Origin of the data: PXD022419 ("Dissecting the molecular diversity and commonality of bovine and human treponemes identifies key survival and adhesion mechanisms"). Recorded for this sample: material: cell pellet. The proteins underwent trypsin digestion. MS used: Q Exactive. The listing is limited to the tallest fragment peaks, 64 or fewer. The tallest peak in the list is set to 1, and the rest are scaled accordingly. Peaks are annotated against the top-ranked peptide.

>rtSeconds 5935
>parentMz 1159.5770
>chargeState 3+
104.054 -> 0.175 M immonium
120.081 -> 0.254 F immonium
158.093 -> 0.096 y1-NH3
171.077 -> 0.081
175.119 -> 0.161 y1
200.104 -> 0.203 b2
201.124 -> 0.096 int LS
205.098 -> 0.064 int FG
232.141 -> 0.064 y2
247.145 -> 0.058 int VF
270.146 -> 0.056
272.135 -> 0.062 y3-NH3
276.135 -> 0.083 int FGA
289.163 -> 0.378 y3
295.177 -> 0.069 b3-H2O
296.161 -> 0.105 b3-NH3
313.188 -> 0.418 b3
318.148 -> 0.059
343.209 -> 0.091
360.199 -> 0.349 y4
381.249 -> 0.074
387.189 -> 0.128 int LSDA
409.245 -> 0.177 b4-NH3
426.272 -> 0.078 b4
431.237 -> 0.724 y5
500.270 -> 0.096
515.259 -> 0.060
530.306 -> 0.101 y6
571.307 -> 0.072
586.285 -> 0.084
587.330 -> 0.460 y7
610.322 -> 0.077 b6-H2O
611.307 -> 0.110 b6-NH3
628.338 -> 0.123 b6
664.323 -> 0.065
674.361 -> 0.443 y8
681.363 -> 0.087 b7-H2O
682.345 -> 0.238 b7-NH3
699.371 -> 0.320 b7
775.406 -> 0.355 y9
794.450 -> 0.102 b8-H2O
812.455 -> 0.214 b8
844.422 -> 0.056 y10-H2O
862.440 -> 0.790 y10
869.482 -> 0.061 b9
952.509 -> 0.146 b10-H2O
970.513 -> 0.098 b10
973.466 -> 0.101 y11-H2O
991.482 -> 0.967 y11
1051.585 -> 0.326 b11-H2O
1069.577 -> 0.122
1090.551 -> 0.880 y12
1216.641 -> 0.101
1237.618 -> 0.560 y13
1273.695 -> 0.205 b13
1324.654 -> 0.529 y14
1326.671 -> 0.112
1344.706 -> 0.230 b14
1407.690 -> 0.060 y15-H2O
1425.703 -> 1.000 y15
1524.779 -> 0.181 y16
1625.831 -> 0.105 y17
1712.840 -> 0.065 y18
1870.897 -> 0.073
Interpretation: QALLSDAIGTVFGAMMGTSTVTSFVESTSGVAAGGR
Confidence: very high, 99%
Modified residues: none; Molecular formula: C148H242N40O52S2; Explained intensity: 92%; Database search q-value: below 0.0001; Protein: MFS transporter, AGZA family, xanthine/uracil permease (HMPREF9195_00191, A0AA87NNU5)